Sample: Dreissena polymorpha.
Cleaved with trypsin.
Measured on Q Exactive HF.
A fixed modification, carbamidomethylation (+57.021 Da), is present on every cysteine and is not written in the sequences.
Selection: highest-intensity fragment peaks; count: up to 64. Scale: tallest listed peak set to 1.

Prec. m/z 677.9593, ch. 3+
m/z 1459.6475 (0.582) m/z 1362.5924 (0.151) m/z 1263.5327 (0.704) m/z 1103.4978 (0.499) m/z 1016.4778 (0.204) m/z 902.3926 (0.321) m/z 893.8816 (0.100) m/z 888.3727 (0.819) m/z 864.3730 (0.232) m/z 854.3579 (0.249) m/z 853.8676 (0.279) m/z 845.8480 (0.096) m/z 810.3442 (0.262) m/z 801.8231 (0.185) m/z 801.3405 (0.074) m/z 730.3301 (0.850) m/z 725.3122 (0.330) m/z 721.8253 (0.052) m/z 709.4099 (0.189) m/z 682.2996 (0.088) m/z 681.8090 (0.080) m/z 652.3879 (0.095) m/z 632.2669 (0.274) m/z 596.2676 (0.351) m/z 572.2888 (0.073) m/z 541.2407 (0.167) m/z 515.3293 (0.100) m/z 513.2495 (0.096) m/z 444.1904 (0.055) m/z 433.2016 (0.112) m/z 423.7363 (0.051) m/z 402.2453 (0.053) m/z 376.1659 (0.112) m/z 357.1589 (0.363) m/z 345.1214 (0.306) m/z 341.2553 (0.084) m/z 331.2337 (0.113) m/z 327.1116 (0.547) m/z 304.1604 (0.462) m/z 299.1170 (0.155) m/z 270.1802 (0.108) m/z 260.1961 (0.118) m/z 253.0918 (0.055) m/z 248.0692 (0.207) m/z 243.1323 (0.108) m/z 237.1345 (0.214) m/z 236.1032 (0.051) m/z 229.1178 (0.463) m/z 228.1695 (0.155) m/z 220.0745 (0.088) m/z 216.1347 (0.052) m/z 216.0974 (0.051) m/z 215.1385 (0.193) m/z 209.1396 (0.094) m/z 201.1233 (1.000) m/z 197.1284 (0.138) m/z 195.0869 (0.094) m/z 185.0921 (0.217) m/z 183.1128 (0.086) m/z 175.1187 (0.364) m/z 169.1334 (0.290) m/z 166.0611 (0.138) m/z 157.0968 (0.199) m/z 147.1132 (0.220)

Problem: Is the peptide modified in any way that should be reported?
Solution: No, nothing to report.

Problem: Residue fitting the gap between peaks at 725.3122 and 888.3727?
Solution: Spacing 163.0605 -> tyrosine (Y), residue mass 163.0633.

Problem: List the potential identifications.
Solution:
#1 VEPSCPVCSKYEYEER: good

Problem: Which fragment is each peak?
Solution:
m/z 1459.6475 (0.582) [y11] m/z 1362.5924 (0.151) [y10] m/z 1263.5327 (0.704) [y9] m/z 1103.4978 (0.499) [y8] m/z 1016.4778 (0.204) [y7] m/z 902.3926 (0.321) [y14^2+] m/z 893.8816 (0.100) [y14-NH3^2+] m/z 888.3727 (0.819) [y6] m/z 864.3730 (0.232) [?] m/z 854.3579 (0.249) [?] m/z 853.8676 (0.279) [y13^2+] m/z 845.8480 (0.096) [?] m/z 810.3442 (0.262) [y12^2+] m/z 801.8231 (0.185) [y12-NH3^2+] m/z 801.3405 (0.074) [y12-H2O^2+] m/z 730.3301 (0.850) [y11^2+] m/z 725.3122 (0.330) [y5] m/z 721.8253 (0.052) [y11-NH3^2+] m/z 709.4099 (0.189) [?] m/z 682.2996 (0.088) [?] m/z 681.8090 (0.080) [y10^2+] m/z 652.3879 (0.095) [?] m/z 632.2669 (0.274) [y9^2+] m/z 596.2676 (0.351) [y4] m/z 572.2888 (0.073) [int. PVCSK] m/z 541.2407 (0.167) [int. PSCPV] m/z 515.3293 (0.100) [?] m/z 513.2495 (0.096) [?] m/z 444.1904 (0.055) [int. SCPV] m/z 433.2016 (0.112) [y3] m/z 423.7363 (0.051) [?] m/z 402.2453 (0.053) [?] m/z 376.1659 (0.112) [int. CSK] m/z 357.1589 (0.363) [int. CPV] m/z 345.1214 (0.306) [int. PSC] m/z 341.2553 (0.084) [?] m/z 331.2337 (0.113) [?] m/z 327.1116 (0.547) [int. PSC-H2O] m/z 304.1604 (0.462) [y2] m/z 299.1170 (0.155) [?] m/z 270.1802 (0.108) [?] m/z 260.1961 (0.118) [?] m/z 253.0918 (0.055) [?] m/z 248.0692 (0.207) [int. SC] m/z 243.1323 (0.108) [?] m/z 237.1345 (0.214) [?] m/z 236.1032 (0.051) [?] m/z 229.1178 (0.463) [b2] m/z 228.1695 (0.155) [?] m/z 220.0745 (0.088) [int. SC-CO] m/z 216.1347 (0.052) [int. SK] m/z 216.0974 (0.051) [?] m/z 215.1385 (0.193) [?] m/z 209.1396 (0.094) [?] m/z 201.1233 (1.000) [a2] m/z 197.1284 (0.138) [int. PV] m/z 195.0869 (0.094) [?] m/z 185.0921 (0.217) [int. PS] m/z 183.1128 (0.086) [?] m/z 175.1187 (0.364) [y1] m/z 169.1334 (0.290) [int. PV-CO] m/z 166.0611 (0.138) [?] m/z 157.0968 (0.199) [int. PS-CO] m/z 147.1132 (0.220) [?]

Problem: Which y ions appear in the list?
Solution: y1, y2, y3, y4, y5, y6, y7, y8, y9, y10, y11, y12, y13 and y14.

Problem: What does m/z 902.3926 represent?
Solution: At m/z 902.3926: y14^2+, corresponding to the last 14 residues (PSCPVCSKYEYEER), charge 2+.